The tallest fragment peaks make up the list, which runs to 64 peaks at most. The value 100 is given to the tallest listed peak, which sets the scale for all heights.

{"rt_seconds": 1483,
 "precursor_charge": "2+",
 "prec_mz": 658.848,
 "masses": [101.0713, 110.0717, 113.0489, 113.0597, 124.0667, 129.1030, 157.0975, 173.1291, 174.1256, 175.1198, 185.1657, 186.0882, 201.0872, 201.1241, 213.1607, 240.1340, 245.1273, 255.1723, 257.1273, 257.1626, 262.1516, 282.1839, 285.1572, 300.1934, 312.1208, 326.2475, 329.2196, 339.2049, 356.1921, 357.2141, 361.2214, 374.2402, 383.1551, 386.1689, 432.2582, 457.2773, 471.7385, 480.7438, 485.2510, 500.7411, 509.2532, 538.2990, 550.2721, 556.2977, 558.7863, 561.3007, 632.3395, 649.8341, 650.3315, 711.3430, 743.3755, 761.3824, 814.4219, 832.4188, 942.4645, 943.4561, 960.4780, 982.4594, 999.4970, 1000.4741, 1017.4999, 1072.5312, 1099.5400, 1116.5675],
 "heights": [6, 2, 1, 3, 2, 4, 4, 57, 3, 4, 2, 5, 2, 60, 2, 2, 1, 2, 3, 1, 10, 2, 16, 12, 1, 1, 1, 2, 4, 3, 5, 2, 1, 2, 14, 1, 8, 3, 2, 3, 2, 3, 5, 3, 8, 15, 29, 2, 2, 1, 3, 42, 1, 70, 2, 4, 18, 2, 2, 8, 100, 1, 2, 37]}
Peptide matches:
  SIVGQAEAEAVSR	very strong, 99%
PTMs: none; Matched intensity: 94%; Cleavages seen: 11 of 12; Protein's organism: Nitratidesulfovibrio vulgaris; Measured neutral mass: 1315.681 Da; Stretches of unproven order: S1-I2
Fragment matches: [(101.07, "Q immonium"), (129.10, "internal VG-CO"), (157.10, "internal VG"), (173.13, "a(2)"), (175.12, "y(1)"), (185.17, "internal IV-CO"), (186.09, "internal GQ"), (201.09, "internal AE"), (201.12, "b(2)"), (213.16, "internal IV"), (245.13, "y(2)-NH3"), (257.13, "internal GQA"), (262.15, "y(2)"), (282.18, "b(3)-H2O"), (285.16, "internal VGQ"), (300.19, "b(3)"), (329.22, "a(4)"), (339.20, "b(4)-H2O"), (356.19, "internal VGQA"), (357.21, "b(4)"), (361.22, "y(3)"), (386.17, "internal GQAE"), (432.26, "y(4)"), (471.74, "y(9)-H2O++"), (480.74, "y(9)++"), (500.74, "y(10)-NH3++"), (509.25, "y(10)++"), (538.30, "b(6)-H2O"), (550.27, "y(11)-NH3++"), (558.79, "y(11)++"), (561.30, "y(5)"), (632.34, "y(6)"), (650.33, "precursor-NH3++"), (743.38, "y(7)-H2O"), (761.38, "y(7)"), (832.42, "y(8)"), (942.46, "y(9)-H2O"), (943.46, "y(9)-NH3"), (960.48, "y(9)"), (999.50, "y(10)-H2O"), (1000.47, "y(10)-NH3"), (1017.50, "y(10)"), (1099.54, "y(11)-NH3"), (1116.57, "y(11)")]

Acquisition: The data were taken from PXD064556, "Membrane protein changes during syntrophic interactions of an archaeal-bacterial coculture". Species listed for the study: Nitratidesulfovibrio vulgaris str. Hildenborough and Methanococcus maripaludis S2. Sample details: material: whole cells; medium: CCMA medium, anaerobic, 37 °C; time: stationary phase. The digest was prepared with trypsin. Acquisition: HCD on Orbitrap Exploris 480.